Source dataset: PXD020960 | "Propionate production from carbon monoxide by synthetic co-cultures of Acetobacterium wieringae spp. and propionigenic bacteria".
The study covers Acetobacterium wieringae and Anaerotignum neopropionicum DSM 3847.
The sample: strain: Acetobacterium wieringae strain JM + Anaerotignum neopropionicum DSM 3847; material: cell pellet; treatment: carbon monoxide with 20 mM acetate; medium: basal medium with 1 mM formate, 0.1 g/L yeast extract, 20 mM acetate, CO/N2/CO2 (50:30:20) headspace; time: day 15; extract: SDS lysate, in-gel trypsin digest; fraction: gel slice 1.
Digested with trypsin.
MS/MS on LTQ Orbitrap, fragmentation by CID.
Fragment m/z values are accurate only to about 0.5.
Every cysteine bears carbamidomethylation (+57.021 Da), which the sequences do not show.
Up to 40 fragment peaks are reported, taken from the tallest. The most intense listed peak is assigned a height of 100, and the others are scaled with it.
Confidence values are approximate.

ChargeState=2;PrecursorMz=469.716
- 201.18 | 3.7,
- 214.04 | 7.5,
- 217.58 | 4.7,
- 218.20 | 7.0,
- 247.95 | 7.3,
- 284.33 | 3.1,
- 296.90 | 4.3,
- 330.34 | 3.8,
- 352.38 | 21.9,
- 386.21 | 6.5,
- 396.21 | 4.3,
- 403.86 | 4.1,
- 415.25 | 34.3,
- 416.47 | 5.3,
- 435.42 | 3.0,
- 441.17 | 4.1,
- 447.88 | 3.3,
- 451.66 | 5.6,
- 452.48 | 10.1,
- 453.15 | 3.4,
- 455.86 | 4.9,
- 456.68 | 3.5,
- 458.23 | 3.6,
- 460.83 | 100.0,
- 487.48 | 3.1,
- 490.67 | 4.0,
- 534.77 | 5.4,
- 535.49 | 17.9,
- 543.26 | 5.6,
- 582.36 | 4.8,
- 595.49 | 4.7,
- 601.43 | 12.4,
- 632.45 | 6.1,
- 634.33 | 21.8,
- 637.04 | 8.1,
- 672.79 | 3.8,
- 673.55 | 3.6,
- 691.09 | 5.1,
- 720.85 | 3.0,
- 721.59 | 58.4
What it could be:
1. GCSVATDTK | confident, 99%
Theoretical neutral mass: 937.4175 Da
Protein: R-phenyllactate dehydratase beta subunit (fldC, A0A136WEH2)
Taxon: Anaerotignum neopropionicum
Observed mass: 937.417 Da
Order not shown by the fragments: G1-C2, A5-K9
Annotated peaks: y5 at 535.49; y6 +V at 634.33; y7 +S at 721.59; b2 +GC at 218.20; y7-H2O++ at 352.38; b4-H2O at 386.21; precursor-H2O++ at 460.83